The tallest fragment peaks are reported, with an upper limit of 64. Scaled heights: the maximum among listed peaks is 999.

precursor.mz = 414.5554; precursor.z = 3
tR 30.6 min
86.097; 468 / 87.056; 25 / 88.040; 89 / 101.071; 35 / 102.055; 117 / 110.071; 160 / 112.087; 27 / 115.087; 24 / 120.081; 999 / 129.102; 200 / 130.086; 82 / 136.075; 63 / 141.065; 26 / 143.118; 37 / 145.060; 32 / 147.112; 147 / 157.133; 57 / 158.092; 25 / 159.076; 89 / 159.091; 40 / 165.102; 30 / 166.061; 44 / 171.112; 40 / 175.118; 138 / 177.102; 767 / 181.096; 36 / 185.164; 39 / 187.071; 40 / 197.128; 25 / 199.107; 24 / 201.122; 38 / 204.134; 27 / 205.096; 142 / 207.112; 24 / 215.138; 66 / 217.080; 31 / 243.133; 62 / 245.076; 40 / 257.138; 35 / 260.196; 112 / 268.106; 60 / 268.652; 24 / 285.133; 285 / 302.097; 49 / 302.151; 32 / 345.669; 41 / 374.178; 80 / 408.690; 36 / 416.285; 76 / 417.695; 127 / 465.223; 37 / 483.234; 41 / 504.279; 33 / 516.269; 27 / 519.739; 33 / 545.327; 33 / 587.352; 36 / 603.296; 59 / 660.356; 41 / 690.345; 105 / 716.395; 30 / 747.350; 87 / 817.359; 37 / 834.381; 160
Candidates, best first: {"FHPTVDEGVLK": "near certain"}
Calculated mass: 1240.6452 Da
Precursor mass error: -0.7 ppm
Cleavages seen: 7 of 10
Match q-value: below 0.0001
Protein: Glutamate dehydrogenase (PHATRDRAFT_13951, B7G3X3)
Protein positions: 96-106
Taxon: Phaeodactylum tricornutum
Neutral mass: 1240.644 Da
Ion assignments:
86.097; 468 <imm. L/I> / 87.056; 25 <?> / 88.040; 89 <imm. D> / 101.071; 35 <?> / 102.055; 117 <imm. E> / 110.071; 160 <imm. H> / 112.087; 27 <?> / 115.087; 24 <?> / 120.081; 999 <imm. F> / 129.102; 200 <y1-H2O> / 130.086; 82 <y1-NH3> / 136.075; 63 <?> / 141.065; 26 <?> / 143.118; 37 <?> / 145.060; 32 <?> / 147.112; 147 <y1> / 157.133; 57 <?> / 158.092; 25 <?> / 159.076; 89 <internal-EG-CO> / 159.091; 40 <?> / 165.102; 30 <?> / 166.061; 44 <?> / 171.112; 40 <internal-PT-CO> / 175.118; 138 <?> / 177.102; 767 <?> / 181.096; 36 <internal-PT-H2O> / 185.164; 39 <?> / 187.071; 40 <internal-EG> / 197.128; 25 <?> / 199.107; 24 <internal-PT> / 201.122; 38 <internal-TV> / 204.134; 27 <?> / 205.096; 142 <?> / 207.112; 24 <?> / 215.138; 66 <?> / 217.080; 31 <internal-DE-CO> / 243.133; 62 <?> / 245.076; 40 <internal-DE> / 257.138; 35 <a2> / 260.196; 112 <y2> / 268.106; 60 <?> / 268.652; 24 <?> / 285.133; 285 <b2> / 302.097; 49 <internal-DEG> / 302.151; 32 <?> / 345.669; 41 <?> / 374.178; 80 <?> / 408.690; 36 <?> / 416.285; 76 <y4> / 417.695; 127 <?> / 465.223; 37 <b4-H2O> / 483.234; 41 <b4> / 504.279; 33 <?> / 516.269; 27 <?> / 519.739; 33 <?> / 545.327; 33 <y5> / 587.352; 36 <?> / 603.296; 59 <?> / 660.356; 41 <y6> / 690.345; 105 <?> / 716.395; 30 <?> / 747.350; 87 <?> / 817.359; 37 <?> / 834.381; 160 <?>

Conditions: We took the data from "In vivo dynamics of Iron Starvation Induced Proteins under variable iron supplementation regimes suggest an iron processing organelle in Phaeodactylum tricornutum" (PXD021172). Organism(s): Phaeodactylum tricornutum. Conditions of this sample: material: cells. Digestion of the proteins employed trypsin. Recorded on Q Exactive Plus.